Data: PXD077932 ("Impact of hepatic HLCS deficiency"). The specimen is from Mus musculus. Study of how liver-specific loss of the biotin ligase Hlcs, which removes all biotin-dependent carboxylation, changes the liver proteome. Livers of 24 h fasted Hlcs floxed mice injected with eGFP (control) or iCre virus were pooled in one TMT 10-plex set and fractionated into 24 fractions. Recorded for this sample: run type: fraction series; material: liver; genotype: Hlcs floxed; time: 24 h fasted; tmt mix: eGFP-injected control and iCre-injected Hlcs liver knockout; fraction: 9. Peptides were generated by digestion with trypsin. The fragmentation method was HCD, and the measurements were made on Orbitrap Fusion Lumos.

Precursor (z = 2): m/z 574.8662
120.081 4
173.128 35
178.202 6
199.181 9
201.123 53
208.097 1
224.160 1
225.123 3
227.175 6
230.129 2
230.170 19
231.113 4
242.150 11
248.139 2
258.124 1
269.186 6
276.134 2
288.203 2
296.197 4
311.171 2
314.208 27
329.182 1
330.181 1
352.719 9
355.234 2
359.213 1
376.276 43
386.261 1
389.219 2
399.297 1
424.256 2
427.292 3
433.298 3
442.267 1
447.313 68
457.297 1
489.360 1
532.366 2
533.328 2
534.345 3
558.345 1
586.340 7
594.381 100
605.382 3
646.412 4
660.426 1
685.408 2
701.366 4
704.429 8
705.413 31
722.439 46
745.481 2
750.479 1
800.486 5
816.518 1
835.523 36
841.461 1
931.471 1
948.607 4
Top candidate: SLILQFAK[TMT6plex]
Match confidence: 99%
Modified residues: a TMT 6/10/11-plex tag on K8
Chemical formula: C52[13C]4H94N11[15N]O13
Monoisotopic mass: 1147.7168 Da
Precursor mass error: +0.9 ppm
Cleavages seen: 6 of 7
Residues the ladder does not order: S1-L2
Fragment annotation: 120.081: imm. F, 173.128: a(2), 199.181: int LI-CO, 201.123: b(2), 227.175: int LI, 230.170: intact tag, 242.150: int LQ, 248.139: int QF-CO, 276.134: int QF, 296.197: b(3)-H2O, 314.208: b(3), 355.234: int ILQ, 376.276: y(1), 389.219: int LQF, 399.297: a(4), 427.292: b(4), 447.313: y(2), 594.381: y(3), 704.429: y(4)-H2O, 705.413: y(4)-NH3, 722.439: y(4), 835.523: y(5), 948.607: y(6)